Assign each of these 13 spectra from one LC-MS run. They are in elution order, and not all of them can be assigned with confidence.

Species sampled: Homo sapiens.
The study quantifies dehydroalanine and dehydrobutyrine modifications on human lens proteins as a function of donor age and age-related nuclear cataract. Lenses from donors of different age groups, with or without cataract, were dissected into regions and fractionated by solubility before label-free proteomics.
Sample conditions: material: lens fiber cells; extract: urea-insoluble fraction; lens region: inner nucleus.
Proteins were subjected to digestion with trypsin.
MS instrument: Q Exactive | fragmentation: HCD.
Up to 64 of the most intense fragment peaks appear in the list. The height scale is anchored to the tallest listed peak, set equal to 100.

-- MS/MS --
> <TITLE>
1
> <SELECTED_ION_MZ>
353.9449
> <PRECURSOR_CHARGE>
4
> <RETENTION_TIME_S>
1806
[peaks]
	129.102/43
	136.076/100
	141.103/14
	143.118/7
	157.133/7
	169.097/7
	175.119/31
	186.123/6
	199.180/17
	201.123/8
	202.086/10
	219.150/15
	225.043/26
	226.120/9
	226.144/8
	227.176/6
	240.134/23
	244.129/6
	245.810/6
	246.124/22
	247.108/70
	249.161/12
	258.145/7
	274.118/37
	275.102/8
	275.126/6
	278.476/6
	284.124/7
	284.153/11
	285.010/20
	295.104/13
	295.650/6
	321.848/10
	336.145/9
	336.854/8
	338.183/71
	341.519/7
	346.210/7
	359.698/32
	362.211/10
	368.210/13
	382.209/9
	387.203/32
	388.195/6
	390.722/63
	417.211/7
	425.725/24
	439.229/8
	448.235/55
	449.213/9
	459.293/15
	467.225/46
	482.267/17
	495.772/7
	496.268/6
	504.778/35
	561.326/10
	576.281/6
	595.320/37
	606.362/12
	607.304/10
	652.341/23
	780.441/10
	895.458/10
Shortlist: {"QYLLDK[+57.0215]KEYR": "low, 40%", "QYLLDKK[+57.0215]EYR": "very low, 30%"}
Positional isomers that this scan does not fully resolve.
Precursor neutral mass: 1411.750 Da
Fragment annotation for the first candidate: 136.076 is imm(Y); 175.119 is y1; 199.180 is internal-LL-CO; 227.176 is internal-LL; 240.134 is internal-KE-H2O; 258.145 is internal-KE; 274.118 is b2-H2O; 275.102 is b2-NH3; 336.854 is y7³⁺; 338.183 is y2; 382.209 is y5-NH3²⁺; 387.203 is b3-H2O; 390.722 is y5²⁺; 439.229 is y6-H2O²⁺; 448.235 is y6²⁺; 449.213 is y3-H2O; 467.225 is y3; 495.772 is y7-H2O²⁺; 496.268 is y7-NH3²⁺; 504.778 is y7²⁺; 561.326 is y8²⁺; 595.320 is y4; 780.441 is y5; 895.458 is y6

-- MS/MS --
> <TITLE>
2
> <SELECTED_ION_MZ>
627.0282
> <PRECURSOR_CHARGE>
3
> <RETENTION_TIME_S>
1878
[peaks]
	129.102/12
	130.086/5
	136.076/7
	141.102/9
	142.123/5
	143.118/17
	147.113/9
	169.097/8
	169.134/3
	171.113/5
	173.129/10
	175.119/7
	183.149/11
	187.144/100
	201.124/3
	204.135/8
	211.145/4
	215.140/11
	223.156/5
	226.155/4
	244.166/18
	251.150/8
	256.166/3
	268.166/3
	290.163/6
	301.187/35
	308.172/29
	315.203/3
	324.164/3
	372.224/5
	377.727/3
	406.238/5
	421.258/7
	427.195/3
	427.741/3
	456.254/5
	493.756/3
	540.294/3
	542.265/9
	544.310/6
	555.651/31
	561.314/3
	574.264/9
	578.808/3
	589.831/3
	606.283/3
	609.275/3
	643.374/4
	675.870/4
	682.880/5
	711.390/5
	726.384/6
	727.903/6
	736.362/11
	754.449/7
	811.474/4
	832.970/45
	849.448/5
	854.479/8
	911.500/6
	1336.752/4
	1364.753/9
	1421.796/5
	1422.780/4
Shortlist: no confident match
Precursor neutral mass: 1878.063 Da

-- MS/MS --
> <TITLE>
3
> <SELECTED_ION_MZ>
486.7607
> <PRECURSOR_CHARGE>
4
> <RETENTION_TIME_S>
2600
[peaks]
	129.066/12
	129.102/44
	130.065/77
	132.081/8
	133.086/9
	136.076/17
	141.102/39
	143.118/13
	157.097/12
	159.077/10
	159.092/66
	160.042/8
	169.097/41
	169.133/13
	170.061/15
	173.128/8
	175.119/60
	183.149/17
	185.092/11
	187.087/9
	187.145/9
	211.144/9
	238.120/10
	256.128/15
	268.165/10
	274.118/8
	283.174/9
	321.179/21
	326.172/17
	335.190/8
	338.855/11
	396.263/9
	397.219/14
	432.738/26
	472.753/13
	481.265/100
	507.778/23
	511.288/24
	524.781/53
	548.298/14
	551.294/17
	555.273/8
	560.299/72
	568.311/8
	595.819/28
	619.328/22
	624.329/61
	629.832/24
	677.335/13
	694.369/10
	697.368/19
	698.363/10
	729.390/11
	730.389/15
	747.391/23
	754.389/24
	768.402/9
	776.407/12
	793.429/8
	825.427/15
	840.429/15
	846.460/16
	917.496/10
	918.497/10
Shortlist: none found
Precursor neutral mass: 1943.014 Da

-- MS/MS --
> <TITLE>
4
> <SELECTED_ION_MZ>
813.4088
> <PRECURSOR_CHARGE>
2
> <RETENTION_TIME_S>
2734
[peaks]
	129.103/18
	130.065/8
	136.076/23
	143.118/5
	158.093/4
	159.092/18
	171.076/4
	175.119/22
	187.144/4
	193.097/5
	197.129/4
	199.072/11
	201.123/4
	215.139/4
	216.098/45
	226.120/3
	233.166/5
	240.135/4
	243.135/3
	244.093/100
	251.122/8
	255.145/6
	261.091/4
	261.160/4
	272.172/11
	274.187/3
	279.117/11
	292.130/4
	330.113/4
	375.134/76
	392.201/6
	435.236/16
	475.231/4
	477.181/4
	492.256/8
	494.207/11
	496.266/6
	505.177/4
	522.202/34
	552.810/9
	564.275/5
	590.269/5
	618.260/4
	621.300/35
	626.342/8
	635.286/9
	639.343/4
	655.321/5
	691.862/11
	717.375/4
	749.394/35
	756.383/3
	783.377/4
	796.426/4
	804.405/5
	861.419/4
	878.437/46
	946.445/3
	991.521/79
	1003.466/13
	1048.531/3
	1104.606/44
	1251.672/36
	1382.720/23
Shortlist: {"[+57.0215]-GEMFILEKGEYPR": "medium, 70%", "GE[+57.0215]MFILEKGEYPR": "very low, 10%"}
Positional isomers that this scan does not fully resolve.
Precursor neutral mass: 1624.803 Da
Fragment annotation for the first candidate: 136.076 is imm(Y); 158.093 is y1-NH3; 175.119 is y1; 215.139 is internal-LE-CO; 216.098 is a2; 233.166 is internal-FI-CO; 243.135 is internal-LE; 244.093 is b2; 251.122 is internal-MF-CO; 255.145 is y2-NH3; 261.091 is internal-EM; 261.160 is internal-FI; 272.172 is y2; 279.117 is internal-MF; 375.134 is b3; 392.201 is internal-MFI; 435.236 is y3; 494.207 is a4; 496.266 is y8²⁺; 522.202 is b4; 552.810 is y9²⁺; 564.275 is y4; 621.300 is y5; 626.342 is y10²⁺; 635.286 is b5; 691.862 is y11²⁺; 749.394 is y6; 756.383 is y12²⁺; 804.405 is prec-H2O²⁺; 861.419 is y7-NH3; 878.437 is y7; 991.521 is y8; 1104.606 is y9; 1251.672 is y10; 1382.720 is y11

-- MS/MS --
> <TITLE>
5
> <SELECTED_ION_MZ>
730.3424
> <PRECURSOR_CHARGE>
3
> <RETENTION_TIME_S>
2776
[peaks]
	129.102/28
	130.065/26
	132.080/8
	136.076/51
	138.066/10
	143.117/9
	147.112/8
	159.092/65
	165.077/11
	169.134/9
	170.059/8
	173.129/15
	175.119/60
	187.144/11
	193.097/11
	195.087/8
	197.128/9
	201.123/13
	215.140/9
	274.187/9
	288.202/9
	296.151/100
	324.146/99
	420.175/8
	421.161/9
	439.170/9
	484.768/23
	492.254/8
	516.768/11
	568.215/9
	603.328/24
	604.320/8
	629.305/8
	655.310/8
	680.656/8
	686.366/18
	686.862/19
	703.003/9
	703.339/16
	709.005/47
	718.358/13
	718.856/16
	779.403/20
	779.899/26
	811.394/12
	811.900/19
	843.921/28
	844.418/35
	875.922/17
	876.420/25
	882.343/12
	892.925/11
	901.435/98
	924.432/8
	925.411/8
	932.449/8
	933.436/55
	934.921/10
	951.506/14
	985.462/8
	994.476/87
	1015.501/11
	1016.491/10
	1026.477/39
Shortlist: {"HWN[+0.9840]EWGAFQPQ[+0.9840]M[+15.9949]QSLRR": "low, 50%", "HWN[+0.9840]EWGAFQPQM[+15.9949]Q[+0.9840]SLRR": "low, 45%"}
Positional isomers that this scan does not fully resolve.
Organism: Homo sapiens | Precursor neutral mass: 2188.005 Da
Fragment annotation for the first candidate: 159.092 is imm(W); 175.119 is y1; 296.151 is a2; 324.146 is b2; 421.161 is b3-H2O; 439.170 is b3; 484.768 is y8-CH4SO²⁺; 516.768 is y8²⁺; 568.215 is b4; 686.366 is y12-CH4SO²⁺; 686.862 is y12-CH4SO²⁺ 13C; 709.005 is prec-CH4SO³⁺; 718.358 is y12²⁺; 718.856 is y12²⁺ 13C; 779.403 is y13-CH4SO²⁺; 779.899 is y13-CH4SO²⁺ 13C; 811.394 is y13²⁺; 811.900 is y13²⁺ 13C; 843.921 is y14-CH4SO²⁺; 844.418 is y14-CH4SO²⁺ 13C; 875.922 is y14²⁺; 876.420 is y14²⁺ 13C; 901.435 is y15-CH4SO²⁺; 924.432 is y15-H2O²⁺; 933.436 is y15²⁺; 994.476 is y16-CH4SO²⁺; 1015.501 is y8-NH3; 1026.477 is y16²⁺

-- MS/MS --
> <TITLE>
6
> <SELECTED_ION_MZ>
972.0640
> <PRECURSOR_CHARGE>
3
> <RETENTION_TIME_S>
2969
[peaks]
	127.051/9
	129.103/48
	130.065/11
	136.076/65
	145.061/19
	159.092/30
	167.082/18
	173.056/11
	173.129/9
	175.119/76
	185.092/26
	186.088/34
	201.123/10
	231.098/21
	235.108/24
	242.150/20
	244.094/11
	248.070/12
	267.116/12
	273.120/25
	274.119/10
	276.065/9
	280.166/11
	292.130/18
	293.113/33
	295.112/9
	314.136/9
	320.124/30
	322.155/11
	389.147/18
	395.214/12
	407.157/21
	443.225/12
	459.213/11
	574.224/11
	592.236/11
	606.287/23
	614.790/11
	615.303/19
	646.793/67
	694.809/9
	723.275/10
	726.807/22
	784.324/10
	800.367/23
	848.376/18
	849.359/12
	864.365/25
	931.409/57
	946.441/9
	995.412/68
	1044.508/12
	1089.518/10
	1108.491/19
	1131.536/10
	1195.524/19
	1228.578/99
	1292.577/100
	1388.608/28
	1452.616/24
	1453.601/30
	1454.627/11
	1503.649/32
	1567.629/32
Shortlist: {"GDFSGQMYETTEDC[+57.0215]PSIMEQ[+0.9840]FHM[+15.9949]R at M+1": "fairly high, 90%"}
Molecular formula: C121H177N31O45S4 | Bond coverage: 16 of 23 | Organism: Homo sapiens | Precursor neutral mass: 2913.170 Da (M+1 peak) | Residues whose order the peaks leave open: G1-D2, G5-Q6, Y8-E12, E19-Q20
Fragment annotation: 136.076 is imm(Y); 145.061 is a2; 167.082 is internal-PS-H2O; 173.056 is b2; 173.129 is internal-SI-CO; 175.119 is y1; 185.092 is internal-PS; 186.088 is internal-GQ; 201.123 is internal-SI; 231.098 is internal-ET; 235.108 is internal-FS; 248.070 is internal-DC[+57.0215]-CO; 267.116 is internal-MY-CO; 273.120 is internal-SGQ; 276.065 is internal-DC[+57.0215]; 292.130 is a3; 293.113 is internal-YE; 295.112 is internal-MY; 320.124 is b3; 322.155 is y2; 389.147 is b4-H2O; 395.214 is y3-CH4SO; 407.157 is b4; 459.213 is y3; 574.224 is b6-H2O; 592.236 is b6; 606.287 is y4; 614.790 is y10-CH4SO²⁺; 646.793 is y10²⁺; 694.809 is y11-CH4SO²⁺; 723.275 is b7; 726.807 is y11²⁺; 784.324 is y12²⁺; 800.367 is y6-CH4SO; 864.365 is y6; 931.409 is y7-CH4SO; 995.412 is y7; 1108.491 is y8; 1195.524 is y9; 1228.578 is y10-CH4SO; 1292.577 is y10; 1388.608 is y11-CH4SO; 1452.616 is y11; 1567.629 is y12

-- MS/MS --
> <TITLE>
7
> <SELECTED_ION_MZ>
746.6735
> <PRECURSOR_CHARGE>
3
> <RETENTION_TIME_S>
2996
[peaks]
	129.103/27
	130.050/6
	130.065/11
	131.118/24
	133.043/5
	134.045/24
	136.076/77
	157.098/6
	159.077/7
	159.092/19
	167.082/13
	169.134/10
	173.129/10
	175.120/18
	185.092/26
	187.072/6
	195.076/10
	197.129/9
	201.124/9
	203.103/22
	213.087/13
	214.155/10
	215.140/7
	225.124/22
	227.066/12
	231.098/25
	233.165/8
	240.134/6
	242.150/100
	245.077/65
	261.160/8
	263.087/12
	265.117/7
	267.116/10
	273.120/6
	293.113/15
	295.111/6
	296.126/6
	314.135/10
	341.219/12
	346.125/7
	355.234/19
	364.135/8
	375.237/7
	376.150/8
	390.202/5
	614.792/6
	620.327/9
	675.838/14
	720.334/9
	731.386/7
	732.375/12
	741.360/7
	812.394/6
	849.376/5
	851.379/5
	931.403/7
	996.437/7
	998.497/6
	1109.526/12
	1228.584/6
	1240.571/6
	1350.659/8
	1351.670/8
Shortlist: {"IQIFEKGDFSGQMYETTED": "fairly high, 90%"}
Molecular formula: C98H144N22O36S | Precursor mass error: +6.8 ppm | Bond coverage: 7 of 18 | Organism: Homo sapiens | Precursor neutral mass: 2236.999 Da | Residues whose order the peaks leave open: I1-Q2, F4-Q12, Y14-T16
Fragment annotation: 134.045 is y1; 136.076 is imm(Y); 185.092 is internal-TT-H2O; 203.103 is internal-TT; 213.087 is internal-ET-H2O; 214.155 is a2; 225.124 is b2-NH3; 231.098 is internal-ET; 233.165 is internal-IF-CO; 242.150 is b2; 245.077 is y2-H2O; 261.160 is internal-IF; 263.087 is y2; 265.117 is internal-YE-CO; 267.116 is internal-MY-CO; 273.120 is internal-SGQ; 293.113 is internal-YE; 295.111 is internal-MY; 346.125 is y3-H2O; 355.234 is b3; 364.135 is y3; 390.202 is internal-IFE; 675.838 is b12²⁺; 741.360 is b13²⁺; 1350.659 is b12; 1351.670 is b12 13C

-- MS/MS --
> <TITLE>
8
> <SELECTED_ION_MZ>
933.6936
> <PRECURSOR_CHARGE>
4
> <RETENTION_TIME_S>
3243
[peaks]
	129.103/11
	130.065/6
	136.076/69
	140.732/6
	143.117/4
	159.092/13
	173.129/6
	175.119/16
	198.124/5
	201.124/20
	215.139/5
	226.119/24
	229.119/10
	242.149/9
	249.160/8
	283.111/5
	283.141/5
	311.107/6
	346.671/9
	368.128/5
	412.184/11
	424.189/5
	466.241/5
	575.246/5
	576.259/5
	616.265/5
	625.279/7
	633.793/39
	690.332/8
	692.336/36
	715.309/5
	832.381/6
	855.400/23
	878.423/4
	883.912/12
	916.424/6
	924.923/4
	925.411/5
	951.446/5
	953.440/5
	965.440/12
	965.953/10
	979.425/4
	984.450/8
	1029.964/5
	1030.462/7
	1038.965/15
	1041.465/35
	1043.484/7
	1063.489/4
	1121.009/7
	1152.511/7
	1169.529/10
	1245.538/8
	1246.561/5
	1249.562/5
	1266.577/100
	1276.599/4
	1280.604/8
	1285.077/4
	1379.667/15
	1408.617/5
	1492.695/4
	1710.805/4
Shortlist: {"VEGGTW[+31.9898]AVYERPNFAGYM[+15.9949]YILPQGEYPEYQR": "medium, 80%"}
Precursor neutral mass: 3730.745 Da
Fragment annotation: 136.076 is imm(Y); 159.092 is imm(W); 175.119 is y1; 198.124 is internal-PQ-CO; 201.124 is a2; 226.119 is internal-PQ; 229.119 is b2; 283.111 is internal-YM[+15.9949]-CO; 283.141 is internal-PQG; 311.107 is internal-YM[+15.9949]; 346.671 is y5²⁺; 368.128 is internal-GYM[+15.9949]; 412.184 is internal-PQGE; 424.189 is internal-M[+15.9949]YI; 466.241 is y3; 575.246 is internal-PQGEY; 576.259 is y9-H2O²⁺; 625.279 is y10-NH3²⁺; 633.793 is y10²⁺; 690.332 is y11²⁺; 692.336 is y5; 715.309 is b7-H2O; 832.381 is b8; 855.400 is y6; 883.912 is b16²⁺; 965.440 is b17²⁺; 984.450 is y7; 1029.964 is b18-H2O²⁺; 1030.462 is b18-NH3²⁺; 1038.965 is b18²⁺; 1041.465 is y8; 1121.009 is y18²⁺; 1152.511 is y9-NH3; 1169.529 is y9; 1249.562 is y10-NH3; 1266.577 is y10; 1280.604 is b11; 1379.667 is y11

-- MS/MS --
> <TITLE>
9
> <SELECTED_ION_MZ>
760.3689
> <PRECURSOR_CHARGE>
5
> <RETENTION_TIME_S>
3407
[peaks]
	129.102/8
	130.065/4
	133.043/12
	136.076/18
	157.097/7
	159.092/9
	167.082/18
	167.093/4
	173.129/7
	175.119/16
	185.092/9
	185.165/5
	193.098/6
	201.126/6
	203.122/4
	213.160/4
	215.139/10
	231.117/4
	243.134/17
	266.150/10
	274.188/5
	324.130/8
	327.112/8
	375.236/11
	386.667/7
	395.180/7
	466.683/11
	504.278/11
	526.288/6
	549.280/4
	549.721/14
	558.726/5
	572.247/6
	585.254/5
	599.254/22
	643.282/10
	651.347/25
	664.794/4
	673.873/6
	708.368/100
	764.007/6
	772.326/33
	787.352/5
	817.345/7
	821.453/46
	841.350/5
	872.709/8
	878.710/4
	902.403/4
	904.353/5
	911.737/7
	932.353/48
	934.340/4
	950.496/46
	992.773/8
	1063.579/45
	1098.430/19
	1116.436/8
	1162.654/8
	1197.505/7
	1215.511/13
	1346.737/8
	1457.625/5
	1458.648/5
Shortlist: {"MVVWDEDGFQGRRHEFTAEC[+57.0215]PSVLELGFETVR at M+1": "fairly high, 90%"}
Molecular formula: C167H250N46O52S2 | Bond coverage: 12 of 31 | Organism: Homo sapiens | Precursor neutral mass: 3796.808 Da (M+1 peak) | Residues whose order the peaks leave open: M1-V2, V3-C20, P21-S22
Fragment annotation: 133.043 is imm(C(cam)); 157.097 is internal-PS-CO; 159.092 is imm(W); 167.082 is internal-PS-H2O; 175.119 is y1; 185.092 is internal-PS; 185.165 is internal-VL-CO; 203.122 is a2; 213.160 is internal-VL; 215.139 is internal-LE-CO; 231.117 is b2; 243.134 is internal-LE; 274.188 is y2; 375.236 is y3; 504.278 is y4; 526.288 is internal-PSVLE; 651.347 is y5; 673.873 is y12²⁺; 708.368 is y6; 821.453 is y7; 950.496 is y8; 1063.579 is y9; 1162.654 is y10; 1346.737 is y12

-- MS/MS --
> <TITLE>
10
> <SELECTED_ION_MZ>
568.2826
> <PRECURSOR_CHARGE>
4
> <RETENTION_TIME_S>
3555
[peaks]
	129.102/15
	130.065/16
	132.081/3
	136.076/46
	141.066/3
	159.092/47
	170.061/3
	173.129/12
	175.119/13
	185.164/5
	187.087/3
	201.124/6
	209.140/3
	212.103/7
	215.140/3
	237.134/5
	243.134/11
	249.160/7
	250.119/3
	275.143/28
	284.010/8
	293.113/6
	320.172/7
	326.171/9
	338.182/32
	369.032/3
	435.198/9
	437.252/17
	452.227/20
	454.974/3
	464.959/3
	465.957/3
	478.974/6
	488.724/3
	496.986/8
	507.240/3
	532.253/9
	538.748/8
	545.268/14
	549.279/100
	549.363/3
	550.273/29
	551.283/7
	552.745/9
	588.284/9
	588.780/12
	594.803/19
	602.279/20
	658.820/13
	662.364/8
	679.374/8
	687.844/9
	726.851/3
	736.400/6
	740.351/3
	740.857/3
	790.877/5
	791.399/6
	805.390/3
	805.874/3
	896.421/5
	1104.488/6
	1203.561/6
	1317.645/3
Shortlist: no confident match
Precursor neutral mass: 2269.101 Da

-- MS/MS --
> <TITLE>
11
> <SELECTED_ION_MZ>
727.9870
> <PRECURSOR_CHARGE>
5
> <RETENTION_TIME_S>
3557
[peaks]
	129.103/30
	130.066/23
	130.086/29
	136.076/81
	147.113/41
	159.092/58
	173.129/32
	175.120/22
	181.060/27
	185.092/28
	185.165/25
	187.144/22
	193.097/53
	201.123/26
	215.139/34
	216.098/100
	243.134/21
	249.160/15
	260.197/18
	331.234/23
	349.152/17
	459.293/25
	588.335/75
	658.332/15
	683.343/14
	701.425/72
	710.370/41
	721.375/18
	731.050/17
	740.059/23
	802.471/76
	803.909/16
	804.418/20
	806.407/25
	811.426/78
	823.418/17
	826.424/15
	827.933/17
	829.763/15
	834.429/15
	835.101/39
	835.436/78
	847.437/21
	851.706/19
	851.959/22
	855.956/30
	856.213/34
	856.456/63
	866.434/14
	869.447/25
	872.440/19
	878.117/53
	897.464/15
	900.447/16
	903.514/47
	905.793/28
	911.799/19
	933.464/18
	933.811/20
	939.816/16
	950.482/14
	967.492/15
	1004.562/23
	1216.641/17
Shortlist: {"SQLEEGREVLSHLQAQ[+0.9840]RVELQAQTTTLEQAIK at M+1": "very low, 35%", "SQLEEGREVLSHLQAQRVELQ[+0.9840]AQ[+0.9840]TTTLEQAIK": "very low, 20%", "SQLEEGREVLSHLQAQ[+0.9840]RVELQAQ[+0.9840]TTTLEQAIK": "very low, 10%", "SQLEEGREVLSHLQAQRVELQAQ[+0.9840]TTTLEQAIK at M+1": "very low, 5%"}
Precursor neutral mass: 3634.899 Da (M+1 peak)
Fragment annotation for the first candidate: 129.103 is y1-H2O; 130.086 is y1-NH3; 147.113 is y1; 216.098 is b2; 260.197 is y2; 331.234 is y3; 459.293 is y4; 588.335 is y5; 683.343 is b12²⁺; 701.425 is y6; 802.471 is y7; 803.909 is b14²⁺; 804.418 is b14²⁺ 13C; 811.426 is b21³⁺; 835.101 is b22³⁺; 835.436 is b22³⁺ 13C; 903.514 is y8; 1004.562 is y9; 1216.641 is b21²⁺

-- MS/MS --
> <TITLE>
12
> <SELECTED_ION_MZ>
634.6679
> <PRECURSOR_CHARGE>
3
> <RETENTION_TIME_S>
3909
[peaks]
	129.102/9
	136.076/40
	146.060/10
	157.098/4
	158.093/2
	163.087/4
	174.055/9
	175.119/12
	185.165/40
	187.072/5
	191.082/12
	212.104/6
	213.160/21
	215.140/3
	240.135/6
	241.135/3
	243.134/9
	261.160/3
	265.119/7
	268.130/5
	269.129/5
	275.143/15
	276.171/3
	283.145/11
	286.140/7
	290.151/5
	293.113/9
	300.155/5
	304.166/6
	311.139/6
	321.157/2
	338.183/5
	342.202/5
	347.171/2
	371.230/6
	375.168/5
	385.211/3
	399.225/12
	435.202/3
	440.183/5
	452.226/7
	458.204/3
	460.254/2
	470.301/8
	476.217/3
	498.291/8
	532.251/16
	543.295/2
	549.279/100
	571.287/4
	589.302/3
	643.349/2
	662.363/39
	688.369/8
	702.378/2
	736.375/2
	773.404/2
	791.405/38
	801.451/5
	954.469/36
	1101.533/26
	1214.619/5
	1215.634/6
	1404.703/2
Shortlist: {"VLEGVW[+3.9949]IFYELPNYR": "fairly high, 90%"}
Molecular formula: C92H132N20O24 | Precursor mass error: +5.0 ppm | Bond coverage: 13 of 14 | Organism: Homo sapiens | Precursor neutral mass: 1900.982 Da | Residues whose order the peaks leave open: V1-L2
Fragment annotation: 129.102 is internal-GV-CO; 136.076 is imm(Y); 157.098 is internal-GV; 158.093 is y1-NH3; 175.119 is y1; 185.165 is a2; 187.072 is internal-EG; 212.104 is internal-PN; 213.160 is b2; 215.140 is internal-LE-CO; 243.134 is internal-LE; 261.160 is internal-IF; 265.119 is internal-YE-CO; 268.130 is internal-EGV-H2O; 275.143 is y4²⁺; 276.171 is internal-W[+3.9949]I-CO; 283.145 is internal-FY-CO; 286.140 is internal-EGV; 290.151 is internal-VW[+3.9949]; 293.113 is internal-YE; 300.155 is internal-LEG; 304.166 is internal-W[+3.9949]I; 311.139 is internal-FY; 321.157 is y2-NH3; 338.183 is y2; 342.202 is b3; 347.171 is internal-GVW[+3.9949]; 371.230 is a4; 375.168 is internal-PNY; 399.225 is b4; 435.202 is y3-NH3; 440.183 is internal-FYE; 452.226 is y3; 460.254 is internal-GVW[+3.9949]I; 470.301 is a5; 476.217 is internal-EGVW[+3.9949]; 498.291 is b5; 532.251 is y4-NH3; 549.279 is y4; 662.363 is y5; 688.369 is b6; 791.405 is y6; 801.451 is b7; 954.469 is y7; 1101.533 is y8; 1214.619 is y9; 1404.703 is y10

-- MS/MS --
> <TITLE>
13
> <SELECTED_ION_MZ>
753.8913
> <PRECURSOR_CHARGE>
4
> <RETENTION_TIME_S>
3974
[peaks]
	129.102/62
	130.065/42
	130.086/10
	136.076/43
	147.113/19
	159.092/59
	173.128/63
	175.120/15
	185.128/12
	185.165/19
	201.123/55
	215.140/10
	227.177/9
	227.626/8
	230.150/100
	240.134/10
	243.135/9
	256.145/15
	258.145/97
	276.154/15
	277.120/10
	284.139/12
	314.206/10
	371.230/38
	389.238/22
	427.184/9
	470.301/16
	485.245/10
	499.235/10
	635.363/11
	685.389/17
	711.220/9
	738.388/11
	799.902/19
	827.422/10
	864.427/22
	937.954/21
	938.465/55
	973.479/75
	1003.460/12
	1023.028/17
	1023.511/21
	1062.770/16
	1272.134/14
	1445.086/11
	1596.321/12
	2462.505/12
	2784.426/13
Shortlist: unidentified
Precursor neutral mass: 3011.536 Da